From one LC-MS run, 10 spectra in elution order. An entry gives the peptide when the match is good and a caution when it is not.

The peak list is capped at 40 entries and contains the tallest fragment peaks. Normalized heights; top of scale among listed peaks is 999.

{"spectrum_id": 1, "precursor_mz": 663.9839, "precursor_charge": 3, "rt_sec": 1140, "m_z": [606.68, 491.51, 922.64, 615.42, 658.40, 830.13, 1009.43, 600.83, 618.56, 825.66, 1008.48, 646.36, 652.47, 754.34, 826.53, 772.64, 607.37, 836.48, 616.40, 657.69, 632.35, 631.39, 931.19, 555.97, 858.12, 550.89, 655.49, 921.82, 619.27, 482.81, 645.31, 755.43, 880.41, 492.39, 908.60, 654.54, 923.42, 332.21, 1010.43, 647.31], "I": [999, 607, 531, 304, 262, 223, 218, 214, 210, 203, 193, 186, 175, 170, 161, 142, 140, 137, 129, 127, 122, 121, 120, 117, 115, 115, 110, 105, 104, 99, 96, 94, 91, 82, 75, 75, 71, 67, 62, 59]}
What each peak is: 332.21 -> y3 | 754.34 -> y7 | 491.51 -> y9 2+ | 555.97 -> y10 2+ | 606.68 -> y15 3+ | 1008.48 -> b8 | 618.56 -> b10 2+ | 858.12 -> b15 2+ | 921.82 -> b16 2+ | 615.42 -> b16 3+ | 772.64 -> y13 2+ or b13 2+ | 755.43 -> y7 isotope
Hits:
- GDWSRYNEARPPNNGQK at M+1	95%
Theoretical neutral mass: 1987.9249 Da
Intensity explained: 43%
Cleavages seen: 7 of 16
Precursor neutral mass: 1988.930 Da (M+1 peak)

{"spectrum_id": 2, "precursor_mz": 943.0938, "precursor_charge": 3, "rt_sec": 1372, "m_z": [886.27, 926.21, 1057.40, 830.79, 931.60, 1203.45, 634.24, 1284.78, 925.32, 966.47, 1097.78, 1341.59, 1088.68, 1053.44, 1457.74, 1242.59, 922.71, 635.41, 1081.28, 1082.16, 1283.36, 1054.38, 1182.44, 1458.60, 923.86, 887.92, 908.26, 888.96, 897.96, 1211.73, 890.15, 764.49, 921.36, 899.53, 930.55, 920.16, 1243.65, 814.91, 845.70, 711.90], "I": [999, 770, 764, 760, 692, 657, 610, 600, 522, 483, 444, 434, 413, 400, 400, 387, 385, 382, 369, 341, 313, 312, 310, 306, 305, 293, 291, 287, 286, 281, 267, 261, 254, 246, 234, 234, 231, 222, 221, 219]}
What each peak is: 966.47 -> y8 | 1053.44 -> y9 | 1182.44 -> y10 | 886.27 -> y15 2+ | 1097.78 -> y19 2+ | 634.24 -> b5 | 1057.40 -> b9 | 1242.59 -> b11 | 887.92 -> b15 2+ | 931.60 -> b16 2+ | 1081.28 -> b19 2+ | 1203.45 -> b21 2+ | 1284.78 -> b22 2+ | 1054.38 -> y9 isotope | 1243.65 -> b11 isotope
Hits:
- YNEARPPNN[+0.9840]GQKC[+71.0371]TESPSDEDYIK	80%
Precursor neutral mass: 2826.260 Da

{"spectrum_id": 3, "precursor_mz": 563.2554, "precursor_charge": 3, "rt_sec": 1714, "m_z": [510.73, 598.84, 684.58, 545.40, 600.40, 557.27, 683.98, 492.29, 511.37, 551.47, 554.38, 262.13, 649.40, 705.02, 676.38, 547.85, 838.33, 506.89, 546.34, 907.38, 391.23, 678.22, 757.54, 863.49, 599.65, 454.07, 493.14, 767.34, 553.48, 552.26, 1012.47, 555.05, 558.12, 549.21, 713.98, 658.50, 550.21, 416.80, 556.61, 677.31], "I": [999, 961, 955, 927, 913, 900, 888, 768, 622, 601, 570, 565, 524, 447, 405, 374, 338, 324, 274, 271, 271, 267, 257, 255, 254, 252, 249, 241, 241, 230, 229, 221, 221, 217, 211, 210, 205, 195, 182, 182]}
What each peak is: 262.13 -> y2 | 391.23 -> y3 | 492.29 -> y4 | 676.38 -> y6 | 658.50 -> y11 2+ | 767.34 -> b6 | 838.33 -> b7 | 1012.47 -> b8 | 506.89 -> b8 2+ | 598.84 -> b10 2+ | 649.40 -> b11 2+ | 713.98 -> b12 2+ | 757.54 -> b13 2+ | 416.80 -> y7-H2O 2+ | 554.38 -> b9-H2O 2+ | 557.27 -> prec-H2O 3+ | 493.14 -> y4 isotope | 677.31 -> y6 isotope
Hits:
- [+27.9949]-TRSC[+71.0371]GYAC[+71.0371]IATESR	35%
Precursor neutral mass: 1686.744 Da

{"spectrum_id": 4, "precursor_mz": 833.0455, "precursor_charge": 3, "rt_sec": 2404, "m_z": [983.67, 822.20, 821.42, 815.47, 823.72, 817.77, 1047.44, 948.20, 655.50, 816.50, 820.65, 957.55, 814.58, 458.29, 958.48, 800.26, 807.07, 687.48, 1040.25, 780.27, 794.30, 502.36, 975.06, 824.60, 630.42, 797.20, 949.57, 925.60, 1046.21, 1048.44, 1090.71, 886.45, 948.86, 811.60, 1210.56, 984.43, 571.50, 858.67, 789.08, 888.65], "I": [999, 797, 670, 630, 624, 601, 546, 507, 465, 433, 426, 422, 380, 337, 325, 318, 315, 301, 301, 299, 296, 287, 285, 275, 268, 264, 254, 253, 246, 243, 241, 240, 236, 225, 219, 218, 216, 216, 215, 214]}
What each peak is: 502.36 -> y4 | 630.42 -> y5 | 1047.44 -> y9 | 1210.56 -> y10 | 780.27 -> y12 2+ | 948.20 -> y15 2+ | 983.67 -> y16 2+ | 1040.25 -> y17 2+ | 1090.71 -> y18 2+ | 925.60 -> b16-H2O 2+ | 1046.21 -> b18-H2O 2+ | 1048.44 -> y9 isotope
Hits:
- ESTTLAAQHC[+71.0371]C[+71.0371]YGDNMQLITR	90%
Precursor neutral mass: 2496.115 Da

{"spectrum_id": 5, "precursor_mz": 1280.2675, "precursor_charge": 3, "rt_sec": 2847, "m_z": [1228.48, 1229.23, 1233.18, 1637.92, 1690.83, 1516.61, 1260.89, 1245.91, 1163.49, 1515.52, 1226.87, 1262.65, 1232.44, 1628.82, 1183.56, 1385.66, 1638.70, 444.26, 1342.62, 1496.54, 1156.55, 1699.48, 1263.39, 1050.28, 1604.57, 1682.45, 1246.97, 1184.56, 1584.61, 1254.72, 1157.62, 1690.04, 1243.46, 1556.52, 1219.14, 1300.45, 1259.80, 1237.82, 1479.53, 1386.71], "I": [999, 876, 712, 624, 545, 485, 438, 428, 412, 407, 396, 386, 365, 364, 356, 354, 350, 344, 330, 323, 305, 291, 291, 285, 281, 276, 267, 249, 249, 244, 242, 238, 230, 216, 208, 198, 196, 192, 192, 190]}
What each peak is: 444.26 -> y4 | 1183.56 -> y11 | 1385.66 -> y13 | 1226.87 -> y22 2+ | 1342.62 -> y25 2+ | 1156.55 -> b12 | 1243.46 -> b13 | 1300.45 -> b14 | 1628.82 -> b17 | 1163.49 -> b23 2+ | 1157.62 -> b12 isotope | 1184.56 -> y11 isotope | 1386.71 -> y13 isotope
Hits:
- ASDRQDAAAGNVSGSQLQNNLNLESDSTSETSFPLSK	90%
Theoretical neutral mass: 3837.7889 Da
Intensity explained: 28%
Cleavages seen: 9 of 36
Precursor neutral mass: 3837.781 Da
Cleavage: one end was not made by the enzyme

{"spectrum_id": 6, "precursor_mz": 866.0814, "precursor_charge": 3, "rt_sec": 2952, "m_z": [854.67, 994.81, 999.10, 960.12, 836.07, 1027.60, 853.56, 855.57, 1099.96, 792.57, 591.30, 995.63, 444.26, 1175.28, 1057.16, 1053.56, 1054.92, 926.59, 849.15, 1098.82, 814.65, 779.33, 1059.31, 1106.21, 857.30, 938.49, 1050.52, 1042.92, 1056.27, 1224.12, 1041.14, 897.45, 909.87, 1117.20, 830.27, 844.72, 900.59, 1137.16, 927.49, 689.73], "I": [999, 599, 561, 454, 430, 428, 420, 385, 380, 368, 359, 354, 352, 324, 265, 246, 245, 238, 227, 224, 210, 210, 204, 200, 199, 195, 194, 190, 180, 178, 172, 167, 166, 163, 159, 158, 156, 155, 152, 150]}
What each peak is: 444.26 -> y4 | 591.30 -> y5 | 779.33 -> y7 | 814.65 -> y15 2+ | 1106.21 -> y20 2+ | 844.72 -> b16 2+ | 909.87 -> b17 2+ | 960.12 -> b18 2+ | 792.57 -> b15-H2O 2+ | 836.07 -> b16-H2O 2+ | 900.59 -> b17-H2O 2+
Hits:
- GSQLQNNLNLESDSTSETSFPLSK	90%
Theoretical neutral mass: 2595.2300 Da
Intensity explained: 27%
Cleavages seen: 7 of 23
Precursor neutral mass: 2595.222 Da
Cleavage: one end was not made by the enzyme

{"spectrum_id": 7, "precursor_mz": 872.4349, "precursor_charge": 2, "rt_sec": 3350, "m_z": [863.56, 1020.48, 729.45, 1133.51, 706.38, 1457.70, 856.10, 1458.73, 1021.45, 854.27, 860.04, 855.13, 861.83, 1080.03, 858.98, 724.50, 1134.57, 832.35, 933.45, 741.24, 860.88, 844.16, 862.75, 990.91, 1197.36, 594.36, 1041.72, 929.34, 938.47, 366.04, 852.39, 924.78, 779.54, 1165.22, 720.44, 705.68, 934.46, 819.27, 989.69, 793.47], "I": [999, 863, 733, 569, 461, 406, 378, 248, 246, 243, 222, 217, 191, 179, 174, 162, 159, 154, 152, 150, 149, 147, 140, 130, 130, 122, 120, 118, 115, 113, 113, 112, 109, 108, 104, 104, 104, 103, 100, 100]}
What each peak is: 832.35 -> y7 | 933.45 -> y8 | 1020.48 -> y9 | 1133.51 -> y10 | 1457.70 -> y13 | 729.45 -> y13 2+ | 844.16 -> y16 2+ | 724.50 -> b8 | 720.44 -> y13-H2O 2+ | 366.04 -> b5-H2O | 594.36 -> b7-NH3 | 706.38 -> b8-H2O | 793.47 -> b9-H2O | 863.56 -> prec-H2O 2+ | 934.46 -> y8 isotope | 1021.45 -> y9 isotope | 1134.57 -> y10 isotope | 1458.73 -> y13 isotope
Hits:
- GAGTPNLISTEFSAELH	99%
Theoretical neutral mass: 1742.8475 Da
Intensity explained: 63%
Cleavages seen: 6 of 16
Precursor neutral mass: 1742.855 Da
Cleavage: one end was not made by the enzyme

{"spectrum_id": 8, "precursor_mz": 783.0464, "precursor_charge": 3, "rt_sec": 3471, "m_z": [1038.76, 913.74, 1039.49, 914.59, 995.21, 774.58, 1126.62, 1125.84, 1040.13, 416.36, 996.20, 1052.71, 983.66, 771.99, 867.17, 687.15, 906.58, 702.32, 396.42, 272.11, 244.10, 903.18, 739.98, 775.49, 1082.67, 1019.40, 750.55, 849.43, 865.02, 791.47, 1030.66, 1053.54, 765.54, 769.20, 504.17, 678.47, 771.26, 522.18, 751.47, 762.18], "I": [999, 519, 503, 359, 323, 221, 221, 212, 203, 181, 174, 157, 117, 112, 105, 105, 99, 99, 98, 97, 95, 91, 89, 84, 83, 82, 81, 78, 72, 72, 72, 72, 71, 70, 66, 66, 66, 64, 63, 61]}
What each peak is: 416.36 -> y3 | 678.47 -> y5 | 791.47 -> y6 | 396.42 -> y6 2+ | 906.58 -> y7 | 865.02 -> y15 2+ | 913.74 -> y16 2+ | 995.21 -> y17 2+ | 1038.76 -> y18 2+ | 1125.84 -> y19 2+ | 272.11 -> b2 | 522.18 -> b4 | 849.43 -> b7 | 1019.40 -> b9 | 774.58 -> y6-NH3 | 504.17 -> b4-H2O | 702.32 -> b6-H2O | 244.10 -> a2 | 775.49 -> y6-NH3 isotope
Hits:
- PC[+71.0371]SYPTEVAYSTADIFDRIK	90%
Precursor neutral mass: 2346.117 Da

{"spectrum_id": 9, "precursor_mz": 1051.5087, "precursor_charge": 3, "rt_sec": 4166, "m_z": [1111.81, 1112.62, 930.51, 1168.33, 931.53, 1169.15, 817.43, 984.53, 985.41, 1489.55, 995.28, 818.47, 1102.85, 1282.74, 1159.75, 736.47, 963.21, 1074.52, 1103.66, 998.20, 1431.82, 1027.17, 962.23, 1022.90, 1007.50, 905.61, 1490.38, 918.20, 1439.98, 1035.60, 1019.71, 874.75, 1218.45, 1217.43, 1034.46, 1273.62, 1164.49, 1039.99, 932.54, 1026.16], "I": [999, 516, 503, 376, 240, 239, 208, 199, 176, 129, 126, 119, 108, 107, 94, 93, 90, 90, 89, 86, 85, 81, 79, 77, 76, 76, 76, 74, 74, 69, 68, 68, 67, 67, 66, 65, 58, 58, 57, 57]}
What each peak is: 736.47 -> y6 | 1074.52 -> y9 | 905.61 -> y16 2+ | 962.23 -> y17 2+ | 1111.81 -> y20 2+ | 1168.33 -> y21 2+ | 1431.82 -> y26 2+ | 817.43 -> b8 | 930.51 -> b9 | 1489.55 -> b28 2+ | 818.47 -> b8 isotope | 931.53 -> b9 isotope
Hits:
- AFADALEVIPMALSENSGM[+15.9949]NPIQTMTEVR at M+1	55%
- AFADALEVIPMALSENSGM[+15.9949]N[+0.9840]PIQTMTEVR	15%
- AFADALEVIPMALSEN[+0.9840]SGM[+15.9949]NPIQTMTEVR	15%
Precursor neutral mass: 3151.504 Da (M+1 peak)

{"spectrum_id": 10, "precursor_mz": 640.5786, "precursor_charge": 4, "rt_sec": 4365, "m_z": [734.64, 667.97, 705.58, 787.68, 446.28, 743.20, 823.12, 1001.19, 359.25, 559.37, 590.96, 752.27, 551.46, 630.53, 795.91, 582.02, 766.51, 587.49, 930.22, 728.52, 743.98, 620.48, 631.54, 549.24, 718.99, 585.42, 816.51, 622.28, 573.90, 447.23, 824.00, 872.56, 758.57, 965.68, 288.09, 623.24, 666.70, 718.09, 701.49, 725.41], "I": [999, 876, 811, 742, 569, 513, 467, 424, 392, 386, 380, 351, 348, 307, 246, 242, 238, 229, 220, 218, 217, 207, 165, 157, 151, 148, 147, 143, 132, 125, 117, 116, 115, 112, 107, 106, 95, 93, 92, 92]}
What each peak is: 288.09 -> y2 | 359.25 -> y3 | 446.28 -> y4 | 559.37 -> y5 | 630.53 -> y6 | 701.49 -> y7 | 816.51 -> y8 | 587.49 -> b10 2+ | 666.70 -> b12 2+ | 766.51 -> b14 2+ | 823.12 -> b15 2+ | 549.24 -> b15 3+ | 872.56 -> b16 2+ | 930.22 -> b17 2+ | 620.48 -> b17 3+ | 1001.19 -> b19 2+ | 667.97 -> b19 3+ | 705.58 -> b20 3+ | 734.64 -> b21 3+ | 795.91 -> b23 3+ | 965.68 -> b18 2+ or y19-H2O 2+ | 447.23 -> y4 isotope | 631.54 -> y6 isotope
Hits:
- [+27.9949]-NKPEDYQGGRTGEAIVDAALSALR	70%
Precursor neutral mass: 2558.285 Da

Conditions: Organism: Mus musculus. Purity check of recombinant His-tagged mouse ISM1 (isthmin 1) protein by LC-MS, counting spectra and unique peptides. A single run of the purified protein. Experimental condition: material: purified recombinant protein (ISM1-His); genotype: recombinant His-tagged Ism1; method: LC-MS, 6220 time-of-flight. Digestion protease: trypsin. How were the ions fragmented? By CID. Fragment tolerance: 0.5 m/z.